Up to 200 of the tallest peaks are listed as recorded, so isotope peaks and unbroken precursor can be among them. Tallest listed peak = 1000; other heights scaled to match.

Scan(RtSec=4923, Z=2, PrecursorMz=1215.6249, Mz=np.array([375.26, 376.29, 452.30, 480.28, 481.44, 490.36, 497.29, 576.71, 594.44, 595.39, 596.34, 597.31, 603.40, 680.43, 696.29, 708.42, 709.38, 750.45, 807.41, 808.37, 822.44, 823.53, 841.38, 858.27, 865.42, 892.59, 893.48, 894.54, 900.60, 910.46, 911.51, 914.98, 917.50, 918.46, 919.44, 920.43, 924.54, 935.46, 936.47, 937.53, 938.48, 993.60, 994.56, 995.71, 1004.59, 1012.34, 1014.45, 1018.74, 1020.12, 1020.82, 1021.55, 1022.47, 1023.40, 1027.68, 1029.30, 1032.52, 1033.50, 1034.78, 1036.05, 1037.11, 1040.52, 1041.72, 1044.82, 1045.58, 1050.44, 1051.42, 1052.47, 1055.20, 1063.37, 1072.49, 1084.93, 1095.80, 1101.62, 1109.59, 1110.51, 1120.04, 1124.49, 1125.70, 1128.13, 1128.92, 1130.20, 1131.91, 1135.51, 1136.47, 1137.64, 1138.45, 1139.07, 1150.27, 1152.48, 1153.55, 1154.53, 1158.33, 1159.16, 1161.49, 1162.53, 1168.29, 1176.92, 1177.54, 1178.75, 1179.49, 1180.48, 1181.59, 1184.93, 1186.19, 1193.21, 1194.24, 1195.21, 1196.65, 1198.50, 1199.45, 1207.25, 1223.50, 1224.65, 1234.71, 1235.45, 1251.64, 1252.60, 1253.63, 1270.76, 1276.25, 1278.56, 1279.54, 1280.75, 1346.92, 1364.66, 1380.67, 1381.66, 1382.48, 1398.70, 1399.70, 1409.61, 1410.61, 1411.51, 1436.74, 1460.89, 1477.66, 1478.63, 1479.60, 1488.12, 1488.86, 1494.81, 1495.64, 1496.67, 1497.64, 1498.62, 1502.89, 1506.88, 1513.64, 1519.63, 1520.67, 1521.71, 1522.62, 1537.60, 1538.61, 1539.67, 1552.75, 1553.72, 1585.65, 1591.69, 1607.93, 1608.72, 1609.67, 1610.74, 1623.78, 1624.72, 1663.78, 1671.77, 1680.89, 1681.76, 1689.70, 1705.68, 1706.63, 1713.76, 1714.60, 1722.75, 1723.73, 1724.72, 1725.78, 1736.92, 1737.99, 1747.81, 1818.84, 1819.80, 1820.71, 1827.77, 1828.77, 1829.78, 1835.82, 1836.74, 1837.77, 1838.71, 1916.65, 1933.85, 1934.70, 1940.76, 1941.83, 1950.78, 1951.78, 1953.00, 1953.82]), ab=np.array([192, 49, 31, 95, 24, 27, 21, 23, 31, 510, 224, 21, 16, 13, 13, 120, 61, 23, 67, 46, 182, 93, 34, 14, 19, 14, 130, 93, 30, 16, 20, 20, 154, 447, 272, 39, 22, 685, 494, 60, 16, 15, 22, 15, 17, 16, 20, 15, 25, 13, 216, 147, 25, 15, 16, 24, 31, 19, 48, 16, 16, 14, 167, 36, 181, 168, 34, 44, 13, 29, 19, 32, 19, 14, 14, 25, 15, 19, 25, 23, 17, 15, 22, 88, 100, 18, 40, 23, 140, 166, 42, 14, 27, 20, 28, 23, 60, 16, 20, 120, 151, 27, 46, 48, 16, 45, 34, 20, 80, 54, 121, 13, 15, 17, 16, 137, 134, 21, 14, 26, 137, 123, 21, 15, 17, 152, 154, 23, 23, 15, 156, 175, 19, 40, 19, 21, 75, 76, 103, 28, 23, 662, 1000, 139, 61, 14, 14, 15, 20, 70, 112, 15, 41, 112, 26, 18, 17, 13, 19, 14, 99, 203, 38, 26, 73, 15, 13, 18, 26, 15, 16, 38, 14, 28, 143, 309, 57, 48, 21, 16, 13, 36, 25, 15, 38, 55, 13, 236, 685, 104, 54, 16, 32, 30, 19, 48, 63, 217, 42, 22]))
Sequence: [+229.1629]-LHDINAQMVEDQGFLDSLR [very strong]
Modified residues: a TMT 6/10/11-plex tag on the N-terminus
Chemical formula: C102[13C]4H169N28[15N]O34S
Mass error: +5.8 ppm
Intensity explained: 49%
Cleavages seen: 15 of 18
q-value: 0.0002
Protein match: AP-2 complex subunit beta (Ap2b1, Q9DBG3)
Residues: 148-166
Residues whose order the peaks leave open: L1-H2, S17-R19
What each peak is:
| m/z | ion |
|---|---|
| 375.26 | y3+ |
| 376.29 | y3+ isotope |
| 452.30 | a2+ |
| 480.28 | b2+ |
| 481.44 | b2+ isotope |
| 490.36 | y4+ |
| 595.39 | b3+ |
| 596.34 | b3+ isotope |
| 708.42 | b4+ |
| 709.38 | b4+ isotope |
| 750.45 | y6+ |
| 807.41 | y7+ |
| 822.44 | b5+ |
| 823.53 | b5+ isotope |
| 893.48 | b6+ |
| 894.54 | b6+ isotope |
| 917.50 | y8-H2O+ |
| 918.46 | y16++ or y8-NH3+ |
| 935.46 | y8+ |
| 936.47 | y8+ isotope |
| 1021.55 | b7+ |
| 1022.47 | b7+ isotope |
| 1032.52 | y9-H2O+ |
| 1033.50 | y9-NH3+ |
| 1050.44 | y9+ |
| 1135.51 | b8-NH3+ |
| 1152.48 | b8+ |
| 1161.49 | y10-H2O+ |
| 1162.53 | y10-NH3+ |
| 1179.49 | y10+ |
| 1251.64 | b9+ |
| 1252.60 | b9+ isotope |
| 1278.56 | y11+ |
| 1279.54 | y11+ isotope |
| 1380.67 | b10+ |
| 1381.66 | b10+ isotope |
| 1409.61 | y12+ |
| 1477.66 | b11-H2O+ |
| 1478.63 | b11-NH3+ |
| 1479.60 | b11-NH3+ isotope |
| 1495.64 | b11+ |
| 1519.63 | y13-H2O+ |
| 1520.67 | y13-NH3+ |
| 1537.60 | y13+ |
| 1608.72 | y14+ |
| 1623.78 | b12+ |
| 1722.75 | y15+ |
| 1818.84 | y16-NH3+ |
| 1819.80 | y16-NH3+ isotope |
| 1827.77 | b14+ |
| 1835.82 | y16+ |
| 1933.85 | y17-NH3+ |
| 1934.70 | y17-NH3+ isotope |

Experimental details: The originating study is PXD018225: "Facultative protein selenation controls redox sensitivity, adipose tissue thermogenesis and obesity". The sample is from Mus musculus. Digestion protease: trypsin. Acquisition: CID on LTQ Orbitrap Velos. Fragments were measured at unit resolution, so match them within 0.5 m/z.